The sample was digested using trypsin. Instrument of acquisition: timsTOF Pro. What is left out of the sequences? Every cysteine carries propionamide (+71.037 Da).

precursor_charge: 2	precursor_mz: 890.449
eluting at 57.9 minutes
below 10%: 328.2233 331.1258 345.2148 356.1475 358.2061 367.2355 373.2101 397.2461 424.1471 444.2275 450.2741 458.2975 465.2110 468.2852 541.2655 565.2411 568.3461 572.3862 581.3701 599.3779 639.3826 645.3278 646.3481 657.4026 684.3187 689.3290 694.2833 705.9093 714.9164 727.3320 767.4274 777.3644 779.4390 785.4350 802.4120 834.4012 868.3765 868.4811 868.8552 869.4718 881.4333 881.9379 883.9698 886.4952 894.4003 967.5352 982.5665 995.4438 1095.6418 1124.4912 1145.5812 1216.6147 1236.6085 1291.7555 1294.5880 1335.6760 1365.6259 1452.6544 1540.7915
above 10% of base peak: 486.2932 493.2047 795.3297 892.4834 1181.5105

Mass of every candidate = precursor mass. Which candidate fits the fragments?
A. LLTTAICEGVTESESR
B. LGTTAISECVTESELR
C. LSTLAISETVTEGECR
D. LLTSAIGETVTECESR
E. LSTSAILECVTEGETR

It's D: LLTSAIGETVTECESR.

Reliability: 0.99
Annotated peaks: {"b3": 328.2233, "int(LTSA)": 373.2101, "b4-H2O": 397.2461, "a5": 458.2975, "b5-H2O": 468.2852, "b5": 486.2932, "y4": 565.2411, "b6-H2O": 581.3701, "b6": 599.3779, "y5": 694.2833, "b8-H2O": 767.4274, "y14 2+": 777.3644, "b8": 785.4350, "y6": 795.3297, "b9-H2O": 868.4811, "p-H2O 2+": 881.4333, "p-NH3 2+": 881.9379, "b9": 886.4952, "y7": 894.4003, "y8": 995.4438, "y9": 1124.4912, "y10": 1181.5105, "y11": 1294.5880, "y12": 1365.6259, "y13": 1452.6544}